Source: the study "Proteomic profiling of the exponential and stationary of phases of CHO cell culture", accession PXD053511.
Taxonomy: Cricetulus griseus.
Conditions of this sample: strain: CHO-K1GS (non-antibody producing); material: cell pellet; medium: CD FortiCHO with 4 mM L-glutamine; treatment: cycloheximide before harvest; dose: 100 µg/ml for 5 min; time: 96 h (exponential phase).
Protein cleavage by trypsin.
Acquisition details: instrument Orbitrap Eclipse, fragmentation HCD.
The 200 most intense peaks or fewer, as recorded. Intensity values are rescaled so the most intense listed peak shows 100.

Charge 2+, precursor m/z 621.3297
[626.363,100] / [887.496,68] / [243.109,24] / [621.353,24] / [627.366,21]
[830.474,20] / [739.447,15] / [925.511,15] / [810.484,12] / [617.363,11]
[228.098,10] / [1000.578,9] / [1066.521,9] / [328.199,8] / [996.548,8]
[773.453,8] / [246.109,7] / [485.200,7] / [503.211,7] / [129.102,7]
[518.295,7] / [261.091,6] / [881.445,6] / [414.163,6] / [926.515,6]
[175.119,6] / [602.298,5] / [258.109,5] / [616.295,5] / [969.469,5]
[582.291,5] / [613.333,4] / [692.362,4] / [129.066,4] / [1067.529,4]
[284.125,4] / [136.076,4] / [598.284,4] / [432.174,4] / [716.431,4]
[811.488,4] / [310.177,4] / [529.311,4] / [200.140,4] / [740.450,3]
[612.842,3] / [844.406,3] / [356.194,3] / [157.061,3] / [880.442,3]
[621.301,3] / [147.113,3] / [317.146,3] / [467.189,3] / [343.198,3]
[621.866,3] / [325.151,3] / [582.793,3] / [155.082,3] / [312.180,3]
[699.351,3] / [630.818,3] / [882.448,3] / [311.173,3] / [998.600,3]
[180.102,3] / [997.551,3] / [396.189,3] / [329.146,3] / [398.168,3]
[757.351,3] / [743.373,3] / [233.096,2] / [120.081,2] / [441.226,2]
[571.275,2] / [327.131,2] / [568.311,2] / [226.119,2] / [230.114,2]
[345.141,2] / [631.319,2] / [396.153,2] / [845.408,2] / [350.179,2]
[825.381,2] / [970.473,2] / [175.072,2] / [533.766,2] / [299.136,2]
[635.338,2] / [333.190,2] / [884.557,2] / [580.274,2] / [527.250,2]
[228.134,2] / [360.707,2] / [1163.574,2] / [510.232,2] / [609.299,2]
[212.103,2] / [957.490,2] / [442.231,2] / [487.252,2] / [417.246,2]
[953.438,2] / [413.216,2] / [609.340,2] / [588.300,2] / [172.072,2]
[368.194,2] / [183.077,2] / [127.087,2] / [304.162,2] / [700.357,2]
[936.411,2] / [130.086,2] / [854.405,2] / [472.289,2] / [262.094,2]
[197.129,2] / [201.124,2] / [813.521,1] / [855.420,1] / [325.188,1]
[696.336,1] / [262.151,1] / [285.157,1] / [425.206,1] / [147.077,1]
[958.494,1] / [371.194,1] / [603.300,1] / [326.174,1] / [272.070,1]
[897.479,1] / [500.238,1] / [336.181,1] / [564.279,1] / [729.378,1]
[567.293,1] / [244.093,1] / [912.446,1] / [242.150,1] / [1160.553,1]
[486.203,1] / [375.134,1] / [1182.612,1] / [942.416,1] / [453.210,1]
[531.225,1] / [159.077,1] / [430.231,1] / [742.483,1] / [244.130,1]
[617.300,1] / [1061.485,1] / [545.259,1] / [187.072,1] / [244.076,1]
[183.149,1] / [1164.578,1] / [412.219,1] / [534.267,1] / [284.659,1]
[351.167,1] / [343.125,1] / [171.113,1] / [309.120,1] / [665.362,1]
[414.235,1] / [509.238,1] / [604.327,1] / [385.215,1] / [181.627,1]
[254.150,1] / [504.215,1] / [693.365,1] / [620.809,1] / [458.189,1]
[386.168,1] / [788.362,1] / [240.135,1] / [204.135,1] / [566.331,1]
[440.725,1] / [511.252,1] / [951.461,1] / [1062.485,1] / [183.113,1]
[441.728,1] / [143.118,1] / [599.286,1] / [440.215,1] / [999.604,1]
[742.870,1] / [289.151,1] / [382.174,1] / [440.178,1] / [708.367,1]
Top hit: SSAADALPGPISR
Assignment confidence: 99%
Modified residues: none
Elemental formula: C52H88N16O19
Calculated monoisotopic mass: 1240.6412 Da
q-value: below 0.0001
Source protein: Nuclear receptor coactivator 5 (Ncoa5, G3H8U6)
Organism: Cricetulus griseus
Matched peaks:
626.363	y6+
627.366	y6+ iso1
739.447	y7+
925.511	y9+
810.484	y8+
228.098	b3-H2O+
996.548	y10+
246.109	b3+
485.200	b6-H2O+
503.211	b6+
414.163	b5-H2O+
926.515	y9+ iso1
175.119	y1+
258.109	int(AAD)
616.295	b7+
598.284	b7-H2O+
432.174	b5+
811.488	y8+ iso1
529.311	y5+
740.450	y7+ iso1
157.061	b2-H2O+
317.146	b4+
997.551	y10+ iso1
329.146	int(AADA)
230.114	int(SAA)
345.141	int(SAAD)
175.072	b2+
299.136	b4-H2O+
212.103	int(SAA-H2O)
609.340	y6-NH3+
588.300	a7+
472.289	y4+
262.151	y2+
147.077	a2+
371.194	int(ADAL)
486.203	b6-H2O+ iso1
617.300	b7+ iso1
504.215	b6+ iso1
599.286	b7-H2O+ iso1
289.151	a4+
Probably co-isolated: AGNLGGGVVTIER/2 at m/z 621.85, with b2+ 129.066, b3+ 243.109, y2+ 304.162, b4+ 356.194, b5+ 413.216, y3+ 417.246, y4+ 518.295, y5+ 617.363, y6+ 716.431, y7+ 773.453, y8+ 830.474, y9+ 887.496, y10+ 1000.578